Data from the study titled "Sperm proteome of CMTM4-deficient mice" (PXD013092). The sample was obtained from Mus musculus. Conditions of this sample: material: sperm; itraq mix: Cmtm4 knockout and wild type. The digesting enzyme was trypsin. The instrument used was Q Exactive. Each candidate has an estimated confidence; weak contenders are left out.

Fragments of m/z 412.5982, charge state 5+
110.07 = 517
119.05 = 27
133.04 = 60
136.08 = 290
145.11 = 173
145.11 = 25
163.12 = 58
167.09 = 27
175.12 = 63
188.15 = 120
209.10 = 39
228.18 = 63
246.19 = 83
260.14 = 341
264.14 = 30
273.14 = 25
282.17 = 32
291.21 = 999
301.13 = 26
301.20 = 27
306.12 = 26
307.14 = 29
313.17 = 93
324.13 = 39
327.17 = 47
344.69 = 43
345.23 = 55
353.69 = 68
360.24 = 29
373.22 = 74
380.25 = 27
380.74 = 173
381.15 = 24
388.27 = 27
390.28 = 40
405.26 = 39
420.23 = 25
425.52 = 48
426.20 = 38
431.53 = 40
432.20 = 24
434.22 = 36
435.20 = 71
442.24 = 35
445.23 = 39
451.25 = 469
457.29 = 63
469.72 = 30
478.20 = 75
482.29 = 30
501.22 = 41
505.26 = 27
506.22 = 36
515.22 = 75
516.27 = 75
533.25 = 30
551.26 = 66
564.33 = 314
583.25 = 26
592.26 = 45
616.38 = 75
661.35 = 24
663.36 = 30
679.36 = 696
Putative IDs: {"(itraq4)-HYAHTDC(cam)PGHADYVK(itraq4)": "secure"}
Modified residues: an iTRAQ 4-plex tag on the N-terminus, carbamidomethylation on C7 and an iTRAQ 4-plex tag on K15; Mass error: -3.6 ppm; Bond coverage: 9 of 14; Protein match: Elongation factor Tu, mitochondrial (Tufm, Q8BFR5); Position in protein: 121-135; Protein's organism: Mus musculus; Neutral mass: 2057.955 Da
Fragment assignments:
- 291.21: y1
- 110.07: immonium H
- 136.08: immonium Y
- 145.11: cleaved tag
- 478.20: internal-PGHAD
- 515.22: b7^2+
- 516.27: b3
- 435.20: b6^2+
- 133.04: immonium C(cam)
- 327.17: b4^2+
- 592.26: b9^2+
- 390.28: y2
- 324.13: internal-HAD
- 445.23: b2
- 426.20: b6-H2O^2+
- 506.22: b7-H2O^2+
- 282.17: b1
- 583.25: b9-H2O^2+
- 381.15: internal-GHAD